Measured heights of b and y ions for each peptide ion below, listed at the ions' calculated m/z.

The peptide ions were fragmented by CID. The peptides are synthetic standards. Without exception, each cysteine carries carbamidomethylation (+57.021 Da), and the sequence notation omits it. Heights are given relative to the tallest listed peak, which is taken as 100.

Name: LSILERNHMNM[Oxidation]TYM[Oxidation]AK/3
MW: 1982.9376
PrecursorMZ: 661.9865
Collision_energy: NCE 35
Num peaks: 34
201.123 5 b2
218.150 3 y2
314.207 7 b3
315.152 4 y5^2
365.185 5 y3
388.669 4 y6^2
427.292 9 b4
445.691 10 y7^2
482.272 37 b8^2
511.211 23 y8^2
528.249 13 y4
547.792 51 b9^2
556.334 21 b5
579.741 22 y9^2
604.814 39 b10^2
629.296 100 y5
678.332 6 b11^2
712.435 17 b6
714.813 18 y11^2
776.332 14 y6
779.334 27 y12^2
810.387 28 b13^2
826.478 37 b7
835.876 39 y13^2
883.905 27 b14^2
890.375 35 y7
892.418 36 y14^2
919.423 30 b15^2
935.934 25 y15^2
963.537 24 b8
1021.415 8 y8
1094.578 8 b9
1158.474 3 y9
1272.517 1 y10

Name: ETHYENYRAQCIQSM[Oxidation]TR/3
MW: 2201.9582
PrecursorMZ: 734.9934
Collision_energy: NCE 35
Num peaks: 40
212.105 1 y3^2
231.098 1 b2
266.114 1 b4^2
276.167 2 y2
368.156 7 b3
376.192 1 y6^2
423.202 2 y3
456.207 4 y7^2
469.188 3 b7^2
510.234 7 y4
520.237 5 y8^2
531.220 7 b4
547.239 4 b8^2
582.757 4 b9^2
633.806 17 y10^2
638.293 33 y5
660.262 11 b5
715.337 27 y11^2
726.802 52 b11^2
751.377 7 y6
772.359 37 y12^2
774.305 9 b6
783.344 2 b12^2
836.880 88 y13^2
847.373 5 b13^2
890.889 4 b14^2
911.407 13 y7
918.412 100 y14^2
937.369 3 b7
964.407 2 b15^2
986.941 6 y15^2
1014.931 4 b16^2
1037.465 2 y16^2
1039.466 2 y8
1093.470 1 b8
1110.503 4 y9
1164.507 1 b9
1266.604 1 y10
1292.565 1 b10
1565.680 1 b12

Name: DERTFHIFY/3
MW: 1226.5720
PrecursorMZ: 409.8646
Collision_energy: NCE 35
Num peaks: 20
182.081 19 y1
201.093 1 b3^2
245.077 1 b2
290.150 1 y4^2
325.151 1 b5^2
329.150 3 y2
393.680 3 b6^2
401.178 4 b3
442.234 1 y3
450.222 18 b7^2
492.259 4 y7^2
502.226 1 b4
523.756 100 b8^2
556.780 1 y8^2
579.293 1 y4
649.294 1 b5
726.361 1 y5
786.353 1 b6
827.409 1 y6
899.437 1 b7